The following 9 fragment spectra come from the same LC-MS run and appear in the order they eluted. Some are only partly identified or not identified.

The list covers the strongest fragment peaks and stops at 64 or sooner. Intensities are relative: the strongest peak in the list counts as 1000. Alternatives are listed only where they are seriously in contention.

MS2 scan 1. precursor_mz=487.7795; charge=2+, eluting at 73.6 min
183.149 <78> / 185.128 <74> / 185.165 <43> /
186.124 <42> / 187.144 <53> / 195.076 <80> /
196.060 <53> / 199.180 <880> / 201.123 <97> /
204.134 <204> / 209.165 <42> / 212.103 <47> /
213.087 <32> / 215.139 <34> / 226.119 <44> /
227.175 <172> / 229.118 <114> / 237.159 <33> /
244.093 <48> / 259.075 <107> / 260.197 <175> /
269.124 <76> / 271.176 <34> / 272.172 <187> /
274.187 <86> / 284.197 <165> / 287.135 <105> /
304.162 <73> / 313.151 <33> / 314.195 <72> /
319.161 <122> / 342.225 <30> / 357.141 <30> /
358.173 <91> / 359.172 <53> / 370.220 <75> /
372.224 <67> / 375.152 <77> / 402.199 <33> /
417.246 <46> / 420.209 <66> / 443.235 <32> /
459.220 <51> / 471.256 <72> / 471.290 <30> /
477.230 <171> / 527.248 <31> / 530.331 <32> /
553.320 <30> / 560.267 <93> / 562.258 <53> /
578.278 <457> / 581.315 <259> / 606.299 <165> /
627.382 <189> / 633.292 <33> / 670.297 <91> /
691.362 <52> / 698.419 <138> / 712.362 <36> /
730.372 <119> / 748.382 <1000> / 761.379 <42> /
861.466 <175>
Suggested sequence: IIGITGTDGK
Conf.: confident, 99%
Other possibilities: nothing close
Peaks accounted for:
- 204.134: y2
- 319.161: y3
- 420.209: y4
- 477.230: y5
- 578.278: y6
- 691.362: y7
- 748.382: y8
- 861.466: y9
- 227.175: b2
- 284.197: b3
- 186.124: y2-H2O
- 402.199: y4-H2O
- 459.220: y5-H2O
- 560.267: y6-H2O
- 730.372: y8-H2O
- 209.165: b2-H2O
- 199.180: a2
- 187.144: int. IT-CO
- 215.139: int. IT
- 375.152: int. TGTD

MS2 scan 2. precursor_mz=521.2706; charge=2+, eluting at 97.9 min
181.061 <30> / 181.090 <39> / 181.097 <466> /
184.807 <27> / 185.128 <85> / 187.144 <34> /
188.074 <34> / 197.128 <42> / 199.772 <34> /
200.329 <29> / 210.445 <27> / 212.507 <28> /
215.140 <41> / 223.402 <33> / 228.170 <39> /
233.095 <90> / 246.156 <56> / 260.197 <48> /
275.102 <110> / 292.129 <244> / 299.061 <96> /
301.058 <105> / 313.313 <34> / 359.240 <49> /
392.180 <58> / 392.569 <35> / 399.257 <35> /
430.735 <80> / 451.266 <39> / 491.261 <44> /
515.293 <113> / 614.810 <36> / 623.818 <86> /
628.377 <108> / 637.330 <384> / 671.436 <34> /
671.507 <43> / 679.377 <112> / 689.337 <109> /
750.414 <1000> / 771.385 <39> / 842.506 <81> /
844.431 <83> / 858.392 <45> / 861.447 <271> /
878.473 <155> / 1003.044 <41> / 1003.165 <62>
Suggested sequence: YQLDYIRA
Conf.: confident, 99%
Other possibilities: nothing close
Peaks accounted for:
- 246.156: y2
- 359.240: y3
- 637.330: y5
- 750.414: y6
- 878.473: y7
- 292.129: b2
- 861.447: y7-NH3
- 430.735: y7-H2O 2+
- 275.102: b2-NH3
- 392.180: int. LDY

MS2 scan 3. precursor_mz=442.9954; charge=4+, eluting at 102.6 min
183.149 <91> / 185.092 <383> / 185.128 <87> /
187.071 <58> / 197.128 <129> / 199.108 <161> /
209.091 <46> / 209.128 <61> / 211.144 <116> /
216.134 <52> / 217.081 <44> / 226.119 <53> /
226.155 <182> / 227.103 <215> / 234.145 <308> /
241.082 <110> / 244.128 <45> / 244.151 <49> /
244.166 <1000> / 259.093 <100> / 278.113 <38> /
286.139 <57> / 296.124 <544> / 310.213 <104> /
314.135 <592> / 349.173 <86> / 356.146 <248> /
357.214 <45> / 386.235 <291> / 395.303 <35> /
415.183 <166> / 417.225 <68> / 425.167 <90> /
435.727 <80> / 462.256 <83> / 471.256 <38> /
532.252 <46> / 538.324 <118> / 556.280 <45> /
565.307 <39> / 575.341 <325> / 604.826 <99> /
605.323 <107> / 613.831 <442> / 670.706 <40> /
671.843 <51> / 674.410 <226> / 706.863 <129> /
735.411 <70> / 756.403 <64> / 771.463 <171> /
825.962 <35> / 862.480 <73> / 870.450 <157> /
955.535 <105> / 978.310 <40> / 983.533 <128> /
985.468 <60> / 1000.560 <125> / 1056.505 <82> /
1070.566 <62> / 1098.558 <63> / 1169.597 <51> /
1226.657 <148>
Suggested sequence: IADPYRPLENLKDPK
Conf.: fairly confident, 90%
Other possibilities: nothing close
Peaks accounted for:
- 244.166: y2
- 244.151: y4 2+
- 735.411: y12 2+
- 185.128: b2
- 1169.597: b10
- 226.155: y2-H2O
Likely also present: LPVLLDSK [z=2] - b2 211.144, y2 234.145, b3 310.213, y3 349.173, y4 462.256, y5 575.341, y6 674.410, y7 771.463

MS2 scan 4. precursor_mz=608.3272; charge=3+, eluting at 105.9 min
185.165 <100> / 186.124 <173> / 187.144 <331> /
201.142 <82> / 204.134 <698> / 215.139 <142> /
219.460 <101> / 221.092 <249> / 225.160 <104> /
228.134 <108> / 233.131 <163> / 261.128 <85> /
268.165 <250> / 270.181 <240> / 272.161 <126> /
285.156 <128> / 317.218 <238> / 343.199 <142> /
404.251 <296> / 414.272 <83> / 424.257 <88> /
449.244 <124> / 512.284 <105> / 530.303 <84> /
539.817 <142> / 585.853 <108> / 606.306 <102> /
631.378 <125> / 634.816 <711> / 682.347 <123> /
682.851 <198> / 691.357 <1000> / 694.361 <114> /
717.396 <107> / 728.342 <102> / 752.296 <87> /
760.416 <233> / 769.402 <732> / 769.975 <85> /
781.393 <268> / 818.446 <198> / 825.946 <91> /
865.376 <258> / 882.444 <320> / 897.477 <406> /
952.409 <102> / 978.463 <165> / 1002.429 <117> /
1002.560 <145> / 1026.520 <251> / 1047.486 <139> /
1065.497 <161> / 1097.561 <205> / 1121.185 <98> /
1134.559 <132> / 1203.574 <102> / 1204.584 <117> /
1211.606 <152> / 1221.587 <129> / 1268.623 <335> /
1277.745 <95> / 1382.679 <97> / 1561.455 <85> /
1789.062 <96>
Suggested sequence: ATIGVIGNAEHENISLGK
Conf.: confident, 99%
Other possibilities: nothing close
Peaks accounted for:
- 204.134: y2
- 317.218: y3
- 404.251: y4
- 631.378: y6
- 760.416: y7
- 897.477: y8
- 449.244: y8 2+
- 1026.520: y9
- 1097.561: y10
- 1211.606: y11
- 606.306: y11 2+
- 1268.623: y12
- 634.816: y12 2+
- 691.357: y13 2+
- 769.402: y15 2+
- 825.946: y16 2+
- 343.199: b4
- 186.124: y2-H2O
- 682.347: y13-H2O 2+
- 682.851: y13-NH3 2+
- 268.165: b3-H2O
- 424.257: b5-H2O
- 187.144: int. TI-CO
- 215.139: int. TI
- 228.134: int. NI
- 270.181: int. IGV
- 272.161: int. TIG
- 285.156: int. IGN

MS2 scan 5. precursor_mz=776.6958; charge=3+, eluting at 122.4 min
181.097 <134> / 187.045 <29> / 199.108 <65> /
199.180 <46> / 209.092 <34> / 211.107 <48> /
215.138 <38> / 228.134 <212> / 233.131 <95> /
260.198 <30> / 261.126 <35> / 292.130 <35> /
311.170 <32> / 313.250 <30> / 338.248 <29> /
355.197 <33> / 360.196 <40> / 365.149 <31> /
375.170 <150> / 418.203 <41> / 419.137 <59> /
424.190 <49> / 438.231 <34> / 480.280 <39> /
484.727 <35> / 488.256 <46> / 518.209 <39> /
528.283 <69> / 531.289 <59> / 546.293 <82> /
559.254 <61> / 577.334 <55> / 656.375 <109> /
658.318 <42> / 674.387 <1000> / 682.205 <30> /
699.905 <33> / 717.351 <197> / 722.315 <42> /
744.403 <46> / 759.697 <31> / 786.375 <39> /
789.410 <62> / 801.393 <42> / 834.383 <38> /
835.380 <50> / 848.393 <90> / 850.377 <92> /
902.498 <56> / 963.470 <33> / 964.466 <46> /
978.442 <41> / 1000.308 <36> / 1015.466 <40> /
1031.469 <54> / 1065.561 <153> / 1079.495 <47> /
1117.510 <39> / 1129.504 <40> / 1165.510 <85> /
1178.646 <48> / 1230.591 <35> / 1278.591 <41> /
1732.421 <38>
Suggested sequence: M[Oxidation]LFHNQTIDFTM[Oxidation]LATNENR
Conf.: fairly confident, 90%
Other possibilities: nothing close
Peaks accounted for:
- 418.203: y3
- 261.126: b2
- 848.393: b14 2+
- 233.131: a2
Likely also present: VQM[Oxidation]IYIDPPYGIK [z=2] - b2 228.134, y2 260.198, b3 375.170, y4 480.280, y5 577.334, y6 674.387, y7 789.410, y8 902.498, y9 1065.561, y10 1178.646

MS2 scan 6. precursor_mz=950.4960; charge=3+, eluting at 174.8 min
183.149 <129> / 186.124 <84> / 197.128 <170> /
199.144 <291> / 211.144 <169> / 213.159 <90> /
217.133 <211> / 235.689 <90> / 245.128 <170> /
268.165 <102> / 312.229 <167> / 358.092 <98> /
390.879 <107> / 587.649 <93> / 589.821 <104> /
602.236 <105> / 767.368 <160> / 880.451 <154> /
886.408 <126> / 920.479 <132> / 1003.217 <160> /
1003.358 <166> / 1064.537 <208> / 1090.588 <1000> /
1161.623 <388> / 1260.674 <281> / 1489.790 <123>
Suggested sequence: GYRLESLTGSPVAEEVAPLLATESFGR
Conf.: fairly confident, 90%
Other possibilities: nothing close
Peaks accounted for:
- 767.368: y7
- 880.451: y8
- 1090.588: y10
- 1161.623: y11
- 920.479: b8
- 1064.537: b10
- 183.149: int. PL-CO
- 197.128: int. PV
- 211.144: int. PL
- 268.165: int. PVA

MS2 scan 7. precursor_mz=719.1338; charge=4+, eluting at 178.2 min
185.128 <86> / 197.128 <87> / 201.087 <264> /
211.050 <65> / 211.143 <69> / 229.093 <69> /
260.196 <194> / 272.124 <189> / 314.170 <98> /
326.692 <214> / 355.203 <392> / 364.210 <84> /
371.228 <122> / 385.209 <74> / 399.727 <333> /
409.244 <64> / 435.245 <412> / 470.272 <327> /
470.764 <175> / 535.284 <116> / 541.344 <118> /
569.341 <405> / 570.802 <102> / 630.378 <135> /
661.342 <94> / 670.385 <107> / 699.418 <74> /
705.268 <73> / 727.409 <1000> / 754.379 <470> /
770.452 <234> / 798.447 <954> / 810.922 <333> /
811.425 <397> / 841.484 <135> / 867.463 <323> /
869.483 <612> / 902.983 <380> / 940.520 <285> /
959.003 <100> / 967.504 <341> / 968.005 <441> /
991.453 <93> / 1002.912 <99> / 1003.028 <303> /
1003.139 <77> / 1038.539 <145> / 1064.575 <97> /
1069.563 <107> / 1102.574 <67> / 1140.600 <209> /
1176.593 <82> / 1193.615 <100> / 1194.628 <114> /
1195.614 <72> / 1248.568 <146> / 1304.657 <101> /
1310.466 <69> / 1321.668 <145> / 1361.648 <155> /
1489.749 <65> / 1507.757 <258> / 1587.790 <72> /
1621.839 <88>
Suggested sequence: RIEAVTGAAAEALLWQEYRDLQEIK
Conf.: confident, 99%
Other possibilities: nothing close
Peaks accounted for:
- 260.196: y2
- 630.378: y5
- 1064.575: y8
- 1193.615: y9
- 1321.668: y10
- 661.342: y10 2+
- 1507.757: y11
- 754.379: y11 2+
- 810.922: y12 2+
- 867.463: y13 2+
- 902.983: y14 2+
- 967.504: y15 2+
- 1003.028: y16 2+
- 1038.539: y17 2+
- 1102.574: y19 2+
- 470.272: b4
- 569.341: b5
- 670.385: b6
- 727.409: b7
- 364.210: b7 2+
- 798.447: b8
- 399.727: b8 2+
- 869.483: b9
- 435.245: b9 2+
- 940.520: b10
- 470.764: b10 2+
- 1069.563: b11
- 535.284: b11 2+
- 1140.600: b12
- 570.802: b12 2+
- 371.228: y3-H2O
- 1176.593: y9-NH3
- 1304.657: y10-NH3
- 1489.749: y11-H2O
- 326.692: b6-H2O 2+
- 355.203: b7-H2O 2+
- 541.344: a5
- 699.418: a7
- 770.452: a8
- 841.484: a9
- 185.128: int. AL
- 201.087: int. EA
- 272.124: int. AAE
- 314.170: int. IEA
- 385.209: int. AEAL
- 811.425: y12 2+ iso1
- 968.005: y15 2+ iso1
- 1194.628: y9 iso1

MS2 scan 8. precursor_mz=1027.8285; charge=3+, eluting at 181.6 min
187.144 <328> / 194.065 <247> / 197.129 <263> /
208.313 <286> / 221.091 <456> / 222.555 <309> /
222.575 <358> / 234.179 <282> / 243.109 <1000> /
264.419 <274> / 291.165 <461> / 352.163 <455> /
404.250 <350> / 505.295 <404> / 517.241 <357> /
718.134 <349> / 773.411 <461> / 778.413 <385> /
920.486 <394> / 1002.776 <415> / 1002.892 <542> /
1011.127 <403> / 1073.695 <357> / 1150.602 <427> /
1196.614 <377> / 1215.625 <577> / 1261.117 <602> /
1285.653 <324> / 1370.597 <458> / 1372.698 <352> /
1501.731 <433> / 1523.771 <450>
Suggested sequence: GYNQVETLSDATAHAEMIALTSAMATIGSK
Conf.: tentative, 60%
Other possibilities: nothing close
Peaks accounted for:
- 291.165: y3
- 404.250: y4
- 505.295: y5
- 778.413: y8
- 1150.602: y12
- 1523.771: y15
- 221.091: b2
Likely also present: GENIIHGSDSAENAAIESAFFFAAEEVVR [z=3] - y7 773.411, y8 920.486, y11 1285.653, y13 1501.731

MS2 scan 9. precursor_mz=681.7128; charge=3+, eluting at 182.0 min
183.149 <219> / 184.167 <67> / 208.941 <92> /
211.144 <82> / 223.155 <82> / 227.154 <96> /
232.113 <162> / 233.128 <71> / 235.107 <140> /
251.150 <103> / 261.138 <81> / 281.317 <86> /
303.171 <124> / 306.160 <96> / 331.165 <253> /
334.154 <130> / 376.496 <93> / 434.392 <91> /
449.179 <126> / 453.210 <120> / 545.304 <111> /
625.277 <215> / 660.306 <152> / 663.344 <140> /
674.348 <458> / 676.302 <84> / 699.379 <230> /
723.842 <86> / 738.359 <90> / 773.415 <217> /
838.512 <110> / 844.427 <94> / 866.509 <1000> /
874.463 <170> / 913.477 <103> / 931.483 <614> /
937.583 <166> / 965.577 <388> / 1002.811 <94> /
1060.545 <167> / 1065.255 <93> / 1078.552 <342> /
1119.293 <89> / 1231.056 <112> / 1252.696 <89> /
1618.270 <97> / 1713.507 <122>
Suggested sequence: AVRPILSEVFGTVEEQLR
Conf.: fairly confident, 90%
Other possibilities: nothing close
Peaks accounted for:
- 545.304: y4
- 674.348: y5
- 773.415: y6
- 874.463: y7
- 931.483: y8
- 1078.552: y9
- 866.509: b8
- 965.577: b9
- 913.477: y8-H2O
- 1060.545: y9-H2O
- 1252.696: b12-H2O
- 838.512: a8
- 937.583: a9
- 183.149: int. PI-CO
- 211.144: int. PI

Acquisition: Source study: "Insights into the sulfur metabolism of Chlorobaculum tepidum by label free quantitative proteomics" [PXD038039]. Origin (species): Chlorobaculum tepidum TLS. The sample: material: whole cell lysate; time: 40 hours post incubation. Digestion enzyme: trypsin. Fragmented using HCD.